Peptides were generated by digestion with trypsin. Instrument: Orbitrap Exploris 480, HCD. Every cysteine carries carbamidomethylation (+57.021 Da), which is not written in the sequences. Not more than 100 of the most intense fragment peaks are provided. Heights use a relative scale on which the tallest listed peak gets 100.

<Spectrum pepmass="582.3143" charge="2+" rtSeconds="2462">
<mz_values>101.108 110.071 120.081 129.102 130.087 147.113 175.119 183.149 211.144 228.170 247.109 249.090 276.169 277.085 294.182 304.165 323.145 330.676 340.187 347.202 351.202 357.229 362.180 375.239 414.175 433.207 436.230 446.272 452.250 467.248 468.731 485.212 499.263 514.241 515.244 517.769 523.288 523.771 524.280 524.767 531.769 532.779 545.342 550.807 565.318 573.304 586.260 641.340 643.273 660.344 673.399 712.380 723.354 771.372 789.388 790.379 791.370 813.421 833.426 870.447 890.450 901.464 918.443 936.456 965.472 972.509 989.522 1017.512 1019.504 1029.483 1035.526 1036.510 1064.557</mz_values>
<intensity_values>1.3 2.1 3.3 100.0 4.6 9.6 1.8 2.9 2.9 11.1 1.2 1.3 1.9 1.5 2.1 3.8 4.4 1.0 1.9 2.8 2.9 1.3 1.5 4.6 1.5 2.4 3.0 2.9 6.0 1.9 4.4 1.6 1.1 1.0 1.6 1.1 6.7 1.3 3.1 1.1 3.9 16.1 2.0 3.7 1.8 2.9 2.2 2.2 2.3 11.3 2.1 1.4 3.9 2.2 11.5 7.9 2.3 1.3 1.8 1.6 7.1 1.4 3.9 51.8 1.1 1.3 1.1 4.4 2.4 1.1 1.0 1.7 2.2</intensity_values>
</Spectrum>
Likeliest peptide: VKFEHATGFK (99%)
Mods: none
Precursor mass error: +0.5 ppm
Bond coverage: 9 of 9
Residues whose order the peaks leave open: none
Peak assignments:
147.113	y1
294.182	y2
351.202	y3
452.250	y4
523.288	y5
660.344	y6
330.676	y6²⁺
789.388	y7
936.456	y8
468.731	y8²⁺
1064.557	y9
532.779	y9²⁺
228.170	b2
375.239	b3
641.340	b5
712.380	b6
813.421	b7
870.447	b8
1017.512	b9
129.102	y1-H2O
130.087	y1-NH3
276.169	y2-H2O
771.372	y7-H2O
918.443	y8-H2O
523.771	y9-H2O²⁺
211.144	b2-NH3
357.229	b3-H2O
989.522	a9
573.304	precursor-H2O²⁺
414.175	internal-FEH
485.212	internal-FEHA
101.108	imm. K
110.071	imm. H
120.081	imm. F